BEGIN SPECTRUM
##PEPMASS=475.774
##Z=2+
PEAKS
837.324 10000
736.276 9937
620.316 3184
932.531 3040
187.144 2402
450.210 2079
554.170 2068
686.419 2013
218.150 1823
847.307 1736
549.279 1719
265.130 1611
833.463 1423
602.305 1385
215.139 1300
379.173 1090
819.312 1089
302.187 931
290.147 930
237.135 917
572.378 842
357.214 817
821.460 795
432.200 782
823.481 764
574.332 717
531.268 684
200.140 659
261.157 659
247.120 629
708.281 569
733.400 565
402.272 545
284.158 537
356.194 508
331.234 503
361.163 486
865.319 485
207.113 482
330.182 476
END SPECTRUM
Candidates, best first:
- (+27.99)-VHNAVALAK, probable
Mods: formylation on the N-terminus
Calculated mass: 949.5345 Da
Share of listed intensity explained: 36%
Backbone bonds with an ion: 7 of 8
Observed mass: 949.533 Da
Residues whose order the peaks leave open: A8-K9
Ion assignments:
  200.140 y2-H2O
  218.150 y2
  237.135 a2
  247.120 b2-H2O
  265.130 b2
  331.234 y3
  356.194 internal-NAVA
  361.163 b3-H2O
  379.173 b3
  402.272 y4
  432.200 b4-H2O
  450.210 b4
  531.268 b5-H2O
  549.279 b5
  572.378 y6
  602.305 b6-H2O
  620.316 b6
  686.419 y7
  733.400 b7
  823.481 y8

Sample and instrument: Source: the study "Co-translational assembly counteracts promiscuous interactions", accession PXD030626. The sample was taken from Saccharomyces cerevisiae. Recorded for this sample: material: affinity pull-down eluate. Proteolytic enzyme: trypsin. The data come from Orbitrap Fusion Lumos. Where isotope peaks gave a fragment's charge, it was converted to its singly charged m/z.